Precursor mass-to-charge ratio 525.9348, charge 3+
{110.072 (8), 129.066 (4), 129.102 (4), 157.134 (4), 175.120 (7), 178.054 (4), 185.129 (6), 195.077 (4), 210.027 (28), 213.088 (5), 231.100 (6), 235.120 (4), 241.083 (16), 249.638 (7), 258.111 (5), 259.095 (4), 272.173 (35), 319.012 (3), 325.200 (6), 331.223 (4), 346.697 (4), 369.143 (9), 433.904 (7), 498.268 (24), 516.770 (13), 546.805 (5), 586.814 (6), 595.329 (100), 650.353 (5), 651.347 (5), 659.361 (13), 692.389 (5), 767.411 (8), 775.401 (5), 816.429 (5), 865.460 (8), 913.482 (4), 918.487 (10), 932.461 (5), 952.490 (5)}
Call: EEQPARPAAQPEPR
Match probability: 0.99
Competing matches: -
Molecular formula: C66H106N22O23; Calculated mass: 1574.7801 Da; Cleavages seen: 7 of 13; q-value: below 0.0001; Precursor neutral mass: 1574.783 Da; Residues whose order the peaks leave open: A5-R6, P7-Q10, P11-E12
Assigned peaks:
| m/z | ion |
|---|---|
| 175.120 | y1 |
| 272.173 | y2 |
| 498.268 | y4 |
| 249.638 | y4^2+ |
| 865.460 | y8 |
| 546.805 | y10^2+ |
| 595.329 | y11^2+ |
| 659.361 | y12^2+ |
| 259.095 | b2 |
| 586.814 | y11-NH3^2+ |
| 650.353 | y12-H2O^2+ |
| 241.083 | b2-H2O |
| 369.143 | b3-H2O |
| 932.461 | b9-H2O |
| 231.100 | a2 |
| 258.111 | internal EQ |
| 325.200 | internal PAR |

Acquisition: Protease: trypsin. Acquisition instrument: Q Exactive.